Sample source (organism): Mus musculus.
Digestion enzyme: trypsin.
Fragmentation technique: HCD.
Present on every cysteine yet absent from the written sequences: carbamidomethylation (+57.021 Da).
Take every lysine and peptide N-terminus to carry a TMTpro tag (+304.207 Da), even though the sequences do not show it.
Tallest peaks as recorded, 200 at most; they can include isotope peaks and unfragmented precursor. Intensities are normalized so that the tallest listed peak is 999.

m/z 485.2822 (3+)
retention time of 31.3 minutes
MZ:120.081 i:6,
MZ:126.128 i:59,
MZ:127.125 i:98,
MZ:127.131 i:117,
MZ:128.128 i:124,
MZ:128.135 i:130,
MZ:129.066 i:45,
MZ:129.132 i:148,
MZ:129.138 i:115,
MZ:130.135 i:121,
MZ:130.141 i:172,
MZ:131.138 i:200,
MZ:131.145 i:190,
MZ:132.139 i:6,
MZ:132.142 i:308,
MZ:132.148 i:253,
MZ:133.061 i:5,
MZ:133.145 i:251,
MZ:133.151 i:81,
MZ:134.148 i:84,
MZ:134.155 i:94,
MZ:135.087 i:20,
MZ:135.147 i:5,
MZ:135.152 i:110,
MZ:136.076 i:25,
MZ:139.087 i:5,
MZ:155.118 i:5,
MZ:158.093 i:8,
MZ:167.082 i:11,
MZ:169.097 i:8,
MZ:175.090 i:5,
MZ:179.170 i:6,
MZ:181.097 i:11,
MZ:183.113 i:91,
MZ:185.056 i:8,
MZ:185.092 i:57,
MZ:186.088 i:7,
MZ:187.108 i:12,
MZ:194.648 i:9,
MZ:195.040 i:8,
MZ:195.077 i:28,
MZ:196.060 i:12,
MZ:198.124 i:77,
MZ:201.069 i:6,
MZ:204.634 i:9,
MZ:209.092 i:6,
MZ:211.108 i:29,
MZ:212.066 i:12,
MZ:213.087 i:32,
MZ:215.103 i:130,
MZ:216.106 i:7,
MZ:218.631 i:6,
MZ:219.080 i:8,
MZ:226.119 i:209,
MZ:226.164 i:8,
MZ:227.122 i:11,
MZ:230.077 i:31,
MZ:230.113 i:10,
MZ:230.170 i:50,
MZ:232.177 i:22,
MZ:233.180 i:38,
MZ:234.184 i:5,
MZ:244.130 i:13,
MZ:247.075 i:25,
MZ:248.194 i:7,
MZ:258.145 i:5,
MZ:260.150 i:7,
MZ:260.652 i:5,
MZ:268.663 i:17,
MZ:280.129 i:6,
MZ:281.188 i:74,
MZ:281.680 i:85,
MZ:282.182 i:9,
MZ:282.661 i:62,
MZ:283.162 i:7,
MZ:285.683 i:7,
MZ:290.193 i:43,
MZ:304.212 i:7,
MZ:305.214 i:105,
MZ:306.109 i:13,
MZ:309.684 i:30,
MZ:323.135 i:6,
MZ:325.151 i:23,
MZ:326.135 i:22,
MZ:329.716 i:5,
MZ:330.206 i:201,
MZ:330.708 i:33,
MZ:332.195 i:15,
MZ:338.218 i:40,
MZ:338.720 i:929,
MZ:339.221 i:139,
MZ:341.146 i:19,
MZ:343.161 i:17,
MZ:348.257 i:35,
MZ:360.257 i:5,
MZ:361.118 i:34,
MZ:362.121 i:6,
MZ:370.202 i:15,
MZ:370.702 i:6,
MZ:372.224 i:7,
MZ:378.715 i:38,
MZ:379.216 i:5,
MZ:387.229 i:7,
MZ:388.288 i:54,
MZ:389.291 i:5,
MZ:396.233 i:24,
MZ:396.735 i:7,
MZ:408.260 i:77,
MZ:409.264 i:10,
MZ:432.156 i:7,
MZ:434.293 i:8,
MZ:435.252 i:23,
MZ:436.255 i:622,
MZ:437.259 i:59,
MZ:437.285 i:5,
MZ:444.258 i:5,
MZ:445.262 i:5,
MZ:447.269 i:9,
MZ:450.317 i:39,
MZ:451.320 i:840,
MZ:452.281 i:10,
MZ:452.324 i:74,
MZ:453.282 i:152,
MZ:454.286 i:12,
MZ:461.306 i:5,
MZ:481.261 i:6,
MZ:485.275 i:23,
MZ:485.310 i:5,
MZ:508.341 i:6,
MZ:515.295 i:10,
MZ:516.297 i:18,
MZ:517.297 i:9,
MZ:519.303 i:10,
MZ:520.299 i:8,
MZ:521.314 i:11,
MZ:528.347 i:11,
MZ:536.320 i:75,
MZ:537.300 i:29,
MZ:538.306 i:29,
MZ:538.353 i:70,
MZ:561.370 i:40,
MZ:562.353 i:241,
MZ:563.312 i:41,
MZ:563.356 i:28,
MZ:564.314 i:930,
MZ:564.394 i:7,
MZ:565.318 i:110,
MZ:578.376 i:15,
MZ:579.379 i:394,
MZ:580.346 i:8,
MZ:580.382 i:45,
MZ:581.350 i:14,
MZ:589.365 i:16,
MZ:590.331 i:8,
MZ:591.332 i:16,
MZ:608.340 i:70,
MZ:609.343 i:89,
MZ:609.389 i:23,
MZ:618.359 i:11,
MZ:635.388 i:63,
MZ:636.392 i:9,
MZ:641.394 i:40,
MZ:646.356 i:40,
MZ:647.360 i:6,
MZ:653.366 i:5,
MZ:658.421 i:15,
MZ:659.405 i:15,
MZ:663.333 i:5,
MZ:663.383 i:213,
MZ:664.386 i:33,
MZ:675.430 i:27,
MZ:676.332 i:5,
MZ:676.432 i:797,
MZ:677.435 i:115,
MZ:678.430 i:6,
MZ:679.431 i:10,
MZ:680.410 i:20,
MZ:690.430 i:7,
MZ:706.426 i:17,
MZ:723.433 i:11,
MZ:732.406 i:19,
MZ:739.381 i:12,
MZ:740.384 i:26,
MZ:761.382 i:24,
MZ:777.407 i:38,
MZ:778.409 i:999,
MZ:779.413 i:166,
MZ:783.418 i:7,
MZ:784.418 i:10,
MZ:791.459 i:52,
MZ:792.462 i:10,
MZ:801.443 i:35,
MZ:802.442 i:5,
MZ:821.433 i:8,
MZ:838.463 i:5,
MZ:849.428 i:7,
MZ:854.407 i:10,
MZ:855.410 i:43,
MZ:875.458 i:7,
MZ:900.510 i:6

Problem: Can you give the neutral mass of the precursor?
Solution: It is 1452.825 Da, since (m/z − 1.00728) × 3 gives that value.

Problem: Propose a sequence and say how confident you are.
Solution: {"MQVDPQK": "99%"}

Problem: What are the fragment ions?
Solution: {"126.128": "reporter", "127.125": "reporter", "127.131": "reporter", "128.128": "reporter", "128.135": "reporter", "129.132": "reporter", "129.138": "reporter", "130.135": "reporter", "130.141": "reporter", "131.138": "reporter", "131.145": "reporter", "132.139": "reporter", "132.142": "reporter", "132.148": "reporter", "133.145": "reporter", "133.151": "reporter", "134.148": "reporter", "134.155": "reporter", "135.147": "reporter", "135.152": "reporter", "185.092": "DP-28 internal", "187.108": "VD-28 internal", "198.124": "PQ-28 internal", "213.087": "DP internal", "215.103": "VD internal", "216.106": "VD internal iso1", "226.119": "PQ internal", "226.164": "y1(2+)", "227.122": "PQ internal iso1", "281.680": "y2-17(2+)", "282.182": "y2-17(2+) iso1", "290.193": "y2(2+)", "305.214": "tag ion", "330.206": "y3-17(2+)", "330.708": "y3-17(2+) iso1", "338.720": "y3(2+)", "339.221": "y3(2+) iso1", "341.146": "DPQ internal", "343.161": "QVD internal", "387.229": "y4-18(2+)", "396.233": "y4(2+)", "396.735": "y4(2+) iso1", "408.260": "a1", "409.264": "a1 iso1", "434.293": "y1-17", "436.255": "b1", "437.259": "b1 iso1", "451.320": "y1", "452.324": "y1 iso1", "536.320": "a2", "561.370": "y2-18", "562.353": "y2-17", "563.356": "y2-17 iso1", "564.314": "b2", "565.318": "b2 iso1", "579.379": "y2", "580.382": "y2 iso1", "635.388": "a3", "636.392": "a3 iso1", "646.356": "b3-17", "647.360": "b3-17 iso1", "658.421": "y3-18", "659.405": "y3-17", "663.383": "b3", "664.386": "b3 iso1", "676.432": "y3", "677.435": "y3 iso1", "761.382": "b4-17", "778.409": "b4", "779.413": "b4 iso1", "791.459": "y4", "792.462": "y4 iso1", "875.458": "b5"}

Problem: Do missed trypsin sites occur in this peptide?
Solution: There are none.

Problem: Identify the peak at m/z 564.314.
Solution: For m/z 564.314, the assignment is b2: the first 2 residues (MQ), charge 1+.